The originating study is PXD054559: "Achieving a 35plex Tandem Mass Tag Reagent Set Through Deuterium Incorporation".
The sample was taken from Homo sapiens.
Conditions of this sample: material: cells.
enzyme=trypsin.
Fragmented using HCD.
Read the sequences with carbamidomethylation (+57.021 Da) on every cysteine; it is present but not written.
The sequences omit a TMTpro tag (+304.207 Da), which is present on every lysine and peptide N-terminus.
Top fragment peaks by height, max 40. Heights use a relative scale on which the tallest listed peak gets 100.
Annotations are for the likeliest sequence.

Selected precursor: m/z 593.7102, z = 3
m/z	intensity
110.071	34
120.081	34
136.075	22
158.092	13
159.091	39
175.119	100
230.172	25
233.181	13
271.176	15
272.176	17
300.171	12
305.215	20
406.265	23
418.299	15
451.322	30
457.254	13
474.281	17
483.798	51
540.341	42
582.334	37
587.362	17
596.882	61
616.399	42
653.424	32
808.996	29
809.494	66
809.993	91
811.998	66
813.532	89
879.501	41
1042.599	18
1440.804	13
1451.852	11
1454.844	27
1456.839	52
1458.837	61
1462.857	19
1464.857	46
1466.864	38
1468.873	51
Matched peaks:
m/z 175.119: y(1) +R
m/z 474.281: y(3) +WI
m/z 587.362: y(4) +I
m/z 813.532: y(6) +LI
m/z 1042.599: y(8) +ND
m/z 483.798: b(3)^2 +KND
m/z 540.341: b(4)^2 +L
m/z 596.882: b(5)^2 +I
m/z 653.424: b(6)^2 +I
m/z 158.092: y(1)-NH3
m/z 271.176: y(2)-NH3
m/z 457.254: y(3)-NH3
m/z 159.091: imm(W)
m/z 305.215: tag ion
Candidates:
#1 KNDLIIWIR - 99%
Modifications: only the fixed ones
Calculated monoisotopic mass: 1778.1064 Da
Precursor mass error: +1.3 ppm
Cleavages seen: 6 of 8
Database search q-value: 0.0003
Protein: DNA excision repair protein ERCC-6-like (ERCC6L, Q2NKX8)
Protein positions: 364-372
Species: Homo sapiens